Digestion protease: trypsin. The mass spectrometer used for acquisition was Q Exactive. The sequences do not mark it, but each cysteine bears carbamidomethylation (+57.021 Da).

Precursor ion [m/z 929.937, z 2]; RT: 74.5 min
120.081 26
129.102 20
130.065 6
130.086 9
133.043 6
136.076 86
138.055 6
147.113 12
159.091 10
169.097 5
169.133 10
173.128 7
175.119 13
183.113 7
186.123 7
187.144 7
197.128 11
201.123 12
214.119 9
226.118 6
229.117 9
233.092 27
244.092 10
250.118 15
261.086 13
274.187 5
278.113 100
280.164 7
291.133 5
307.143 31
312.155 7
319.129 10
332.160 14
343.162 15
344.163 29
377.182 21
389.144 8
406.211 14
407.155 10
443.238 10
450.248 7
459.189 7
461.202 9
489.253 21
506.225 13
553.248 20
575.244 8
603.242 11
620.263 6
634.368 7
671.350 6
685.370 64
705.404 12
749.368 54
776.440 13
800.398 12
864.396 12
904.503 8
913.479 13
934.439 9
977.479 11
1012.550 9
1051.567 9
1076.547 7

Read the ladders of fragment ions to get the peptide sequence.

Precursor m/z 929.937 at 2+ works out to 1857.859 Da neutral mass.

y ladder from the C-terminus, baseline water + proton = 19.018:
y1 147.113: +128.095 = K
y2 307.143: +160.030 = C(+57.02)
y3 406.211: +99.068 = V
y4 553.248: +147.037 = M(+15.99)
y6 749.368: +196.120 = possibly P + V (order not shown)
y7 864.396: +115.028 = D
y8 977.479: +113.083 = L/I
y9 1076.547: +99.068 = V
MH+ exceeds the last y ion by 782.32, corresponding to residues left unassigned

b ladder (N-terminus first), start = proton (1.007):
b2 278.113: +277.106 = possibly N + Y (order not shown)
b3 377.182: +99.069 = V
b4 506.225: +129.043 = E
b5 620.263: +114.038 = N

b 620.263 plus y 1076.547 differs from the neutral mass plus two protons by 163.06 = Y

Reading, N- to C-terminus: [277.106]VENYVLD[196.120]M[Oxidation]VCK (unresolved stretches are given as masses). Any L could be I.

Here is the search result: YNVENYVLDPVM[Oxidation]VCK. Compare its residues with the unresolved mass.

The gap of 277.106 is YN, calculated 277.106.
The gap of 196.120 is PV, calculated 196.121.
Calculated mass 1857.864 Da; observed 1857.859 Da.

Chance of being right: 99%
Marked peaks: y1 +K 147.113, y2 +C 307.143, y3 +V 406.211, y4 +M[Oxidation] 553.248, y6 +PV 749.368, y7 +D 864.396, y8 +L 977.479, y9 +V 1076.547, b2 +YN 278.113, b3 +V 377.182, b4 +E 506.225, b5 +N 620.263, y1-H2O 129.102, y1-NH3 130.086, y6-CH4SO 685.370, y7-CH4SO 800.398, y8-CH4SO 913.479, y9-CH4SO 1012.550, b2-NH3 261.086, b5-NH3 603.242, a2 250.118, int(PV-CO) 169.133, int(NV-CO) 186.123, int(PV) 197.128, int(VE-CO) 201.123, int(NV) 214.119, int(VE) 229.117, int(EN) 244.092, int(DPV) 312.155, int(NVE) 343.162, int(PVM[Oxidation]) 344.163, int(ENY-H2O) 389.144, int(ENY) 407.155, int(DPVM[Oxidation]) 459.189, imm C(cam) 133.043, imm Y 136.076